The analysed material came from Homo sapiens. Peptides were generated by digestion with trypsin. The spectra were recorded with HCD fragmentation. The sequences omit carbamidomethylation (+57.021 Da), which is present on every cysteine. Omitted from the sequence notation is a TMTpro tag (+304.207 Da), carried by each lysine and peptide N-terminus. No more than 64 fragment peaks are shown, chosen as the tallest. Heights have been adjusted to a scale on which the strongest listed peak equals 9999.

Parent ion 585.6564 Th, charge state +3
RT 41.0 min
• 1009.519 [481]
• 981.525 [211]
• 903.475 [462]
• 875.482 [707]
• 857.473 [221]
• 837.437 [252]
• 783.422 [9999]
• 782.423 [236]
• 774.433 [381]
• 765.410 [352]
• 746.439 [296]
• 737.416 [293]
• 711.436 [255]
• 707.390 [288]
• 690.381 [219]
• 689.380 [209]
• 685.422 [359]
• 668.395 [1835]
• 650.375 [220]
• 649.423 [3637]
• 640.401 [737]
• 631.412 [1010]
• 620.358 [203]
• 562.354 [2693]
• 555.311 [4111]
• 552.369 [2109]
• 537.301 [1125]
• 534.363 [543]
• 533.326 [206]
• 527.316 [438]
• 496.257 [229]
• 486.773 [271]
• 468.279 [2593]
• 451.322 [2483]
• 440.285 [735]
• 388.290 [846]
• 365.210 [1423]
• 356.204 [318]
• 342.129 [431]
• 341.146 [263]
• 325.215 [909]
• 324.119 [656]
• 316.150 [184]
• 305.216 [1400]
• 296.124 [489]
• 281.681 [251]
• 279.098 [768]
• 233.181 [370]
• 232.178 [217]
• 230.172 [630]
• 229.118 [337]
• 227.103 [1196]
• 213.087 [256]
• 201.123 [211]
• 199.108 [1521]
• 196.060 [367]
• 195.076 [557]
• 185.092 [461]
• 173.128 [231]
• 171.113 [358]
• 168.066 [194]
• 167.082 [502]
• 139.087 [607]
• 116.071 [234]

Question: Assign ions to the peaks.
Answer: 451.32 is y1, 552.37 is y2, 649.42 is y3, 325.22 is y3++, 746.44 is y4, 875.48 is y5, 486.77 is y6++, 468.28 is b1, 555.31 is b2, 668.40 is b3, 783.42 is b4, 1009.52 is b6, 534.36 is y2-H2O, 631.41 is y3-H2O, 365.21 is y4-NH3++, 857.47 is y5-H2O, 537.30 is b2-H2O, 765.41 is b4-H2O, 440.29 is a1, 527.32 is a2, 640.40 is a3, 981.53 is a6, 167.08 is int. N(-nh3)P-CO, 171.11 is int. PT-CO, 173.13 is int. SL-CO, 185.09 is int. DP-CO, 195.08 is int. N(-nh3)P, 199.11 is int. PT, 201.12 is int. SL, 213.09 is int. DP, 227.10 is int. PE, 229.12 is int. LD, 296.12 is int. N(-nh3)PT, 316.15 is int. SLD, 324.12 is int. PEN(-nh3), 342.13 is int. DPE, 305.22 is whole tag

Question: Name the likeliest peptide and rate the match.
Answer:
- YSLDPEN(-nh3)PTK | 90%

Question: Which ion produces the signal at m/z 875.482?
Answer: The peak at m/z 875.482 is y5: the last 5 residues (ENPTK), charge 1+.

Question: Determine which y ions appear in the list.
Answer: y1, y2, y3, y4, y5 and y6.

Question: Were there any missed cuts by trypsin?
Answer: It has none.